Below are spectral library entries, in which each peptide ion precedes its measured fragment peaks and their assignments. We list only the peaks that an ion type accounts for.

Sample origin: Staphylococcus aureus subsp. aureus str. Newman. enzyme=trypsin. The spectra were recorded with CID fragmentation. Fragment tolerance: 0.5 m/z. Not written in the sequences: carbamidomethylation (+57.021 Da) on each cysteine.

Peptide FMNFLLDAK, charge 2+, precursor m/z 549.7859
218.22 59 y2
251.15 206 a2
261.20 23 b2-H2O
279.10 148 b2
333.19 102 y3
393.18 76 b3
446.25 146 y4
512.28 76 a4
540.53 162 p-H2O²⁺
559.36 141 y5
560.49 15 y5 13C
653.40 47 b5
706.48 236 y6
766.54 55 b6
820.51 999 y7
821.48 53 y7 13C
864.45 35 b7-NH3
865.45 24 b7-NH3 13C
881.38 61 b7
951.58 65 y8
Confidence in the match: high

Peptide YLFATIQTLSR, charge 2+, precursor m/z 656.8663
249.15 227 a2
262.11 116 y2
277.14 188 b2
375.31 62 y3
424.23 143 b3
476.33 337 y4
495.24 162 b4
518.89 302 y9²⁺
575.49 84 y10²⁺
578.33 194 b5-H2O
586.41 69 y5-H2O
596.45 174 b5
604.44 533 y5
605.53 109 y5 13C
647.79 999 p-H2O²⁺
691.53 248 b6-H2O
709.37 122 b6
717.51 536 y6
818.63 659 y7
819.67 74 y7 13C
871.57 193 y8-H2O
889.63 635 y8
1018.60 113 y9-H2O
1033.65 120 b9-H2O
1036.65 955 y9
1051.68 87 b9
Confidence in the match: high

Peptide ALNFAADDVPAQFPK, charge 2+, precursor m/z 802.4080
244.27 43 y2
391.24 107 y3
446.32 54 b4
500.34 57 b5-NH3
517.32 61 b5
571.32 59 b6-NH3
588.40 37 b6
590.40 33 y5
687.47 999 y6
703.42 85 b7
786.64 153 y7
787.66 45 y7 13C
793.23 94 p-H2O²⁺
899.49 68 b9-H2O
900.55 283 b9-NH3
901.55 269 y8
902.51 40 y8 13C
917.49 496 b9
1016.57 325 y9
1087.61 433 y10
1158.63 235 y11
1213.72 119 b12
1305.75 38 y12
1360.82 178 b13
Confidence in the match: high